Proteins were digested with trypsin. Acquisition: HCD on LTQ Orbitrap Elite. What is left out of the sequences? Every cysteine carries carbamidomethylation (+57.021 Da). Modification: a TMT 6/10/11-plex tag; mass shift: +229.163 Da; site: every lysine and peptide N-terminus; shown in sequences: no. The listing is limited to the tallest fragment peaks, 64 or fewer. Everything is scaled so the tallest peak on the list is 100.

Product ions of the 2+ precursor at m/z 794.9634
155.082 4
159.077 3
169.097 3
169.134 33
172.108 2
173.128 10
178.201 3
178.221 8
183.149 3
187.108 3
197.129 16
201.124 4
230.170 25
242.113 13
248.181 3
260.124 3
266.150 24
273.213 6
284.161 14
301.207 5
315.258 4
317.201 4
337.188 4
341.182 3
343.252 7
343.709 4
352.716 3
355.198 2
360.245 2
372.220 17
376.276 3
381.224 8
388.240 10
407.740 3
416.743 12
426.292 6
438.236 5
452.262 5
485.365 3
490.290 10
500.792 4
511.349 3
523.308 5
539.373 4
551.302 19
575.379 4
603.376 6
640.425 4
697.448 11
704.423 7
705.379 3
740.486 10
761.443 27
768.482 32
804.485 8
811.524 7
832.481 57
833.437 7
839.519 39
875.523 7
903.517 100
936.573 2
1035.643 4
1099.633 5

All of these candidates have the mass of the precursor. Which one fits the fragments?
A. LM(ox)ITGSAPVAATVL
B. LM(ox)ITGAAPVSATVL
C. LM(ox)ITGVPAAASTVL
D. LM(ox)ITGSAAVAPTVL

B; LM(ox)ITGAAPVSATVL.

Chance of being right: 0.99
Explained peaks: 230.170 [intact tag], 242.113 [int. SAT-H2O], 260.124 [int. SAT], 266.150 [int. PVS-H2O], 284.161 [int. PVS], 315.258 [a(1)], 343.252 [b(1)], 355.198 [int. APVS], 426.292 [b(2)-CH4SO], 490.290 [b(2)], 539.373 [b(3)-CH4SO], 575.379 [a(3)], 603.376 [b(3)], 640.425 [b(4)-CH4SO], 697.448 [b(5)-CH4SO], 704.423 [b(4)], 761.443 [b(5)], 768.482 [b(6)-CH4SO], 804.485 [a(6)], 832.481 [b(6)], 839.519 [b(7)-CH4SO], 875.523 [a(7)], 903.517 [b(7)], 936.573 [b(8)-CH4SO], 1035.643 [b(9)-CH4SO], 1099.633 [b(9)]